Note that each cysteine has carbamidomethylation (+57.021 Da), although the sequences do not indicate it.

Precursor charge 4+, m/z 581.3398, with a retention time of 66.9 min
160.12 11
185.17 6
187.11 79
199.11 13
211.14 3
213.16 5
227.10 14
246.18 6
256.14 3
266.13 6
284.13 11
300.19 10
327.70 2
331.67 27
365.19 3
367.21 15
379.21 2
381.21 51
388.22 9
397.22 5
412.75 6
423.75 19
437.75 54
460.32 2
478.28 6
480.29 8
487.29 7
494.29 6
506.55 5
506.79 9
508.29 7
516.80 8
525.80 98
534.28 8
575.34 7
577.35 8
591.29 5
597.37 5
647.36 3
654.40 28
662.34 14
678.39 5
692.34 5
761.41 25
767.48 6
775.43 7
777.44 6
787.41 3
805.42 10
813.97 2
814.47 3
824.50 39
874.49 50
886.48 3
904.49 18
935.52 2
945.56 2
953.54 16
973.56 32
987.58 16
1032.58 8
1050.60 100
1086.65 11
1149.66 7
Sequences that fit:
1. SVLPWLHQVLVPEGIGHTLVK [almost certain]
PTMs: none
Molecular formula: C110H176N28O27
Monoisotopic mass: 2321.3260 Da
Precursor error: +1.8 ppm
Explained intensity: 59%
Bond coverage: 12 of 20
Precursor neutral mass: 2321.330 Da
Order not fixed by the main ion series: S1-V2, P4-L6, H7-L10, T18-L19, V20-K21
Ions assigned:
mz,ion
185.17,internal VL-CO
187.11,b_2
199.11,internal PE-CO
211.14,internal LP
213.16,internal VL
227.10,internal PE
246.18,y_2
266.13,internal HQ
284.13,internal PEG
300.19,b_3
327.70,y_6²⁺
365.19,internal HQV
379.21,internal LHQ
397.22,internal LPW
412.75,y_8²⁺
460.32,y_4
478.28,internal LHQV
506.55,y_18⁴⁺
506.79,y_18⁴⁺ iso1
516.80,y_10-H2O²⁺
525.80,y_10²⁺
534.28,internal PWLH
575.34,y_11²⁺
591.29,internal PEGIGH
597.37,y_5
654.40,y_6
662.34,internal PWLHQ
678.39,b_6-H2O
761.41,internal PWLHQV
767.48,y_7
813.97,y_15²⁺
814.47,y_15²⁺ iso1
824.50,y_8
953.54,y_9
1032.58,y_10-H2O
1050.60,y_10
1149.66,y_11

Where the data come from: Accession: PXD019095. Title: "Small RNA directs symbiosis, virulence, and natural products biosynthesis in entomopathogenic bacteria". organism=Photorhabdus laumondii. Peptides were generated by digestion with trypsin. Run on Q Exactive.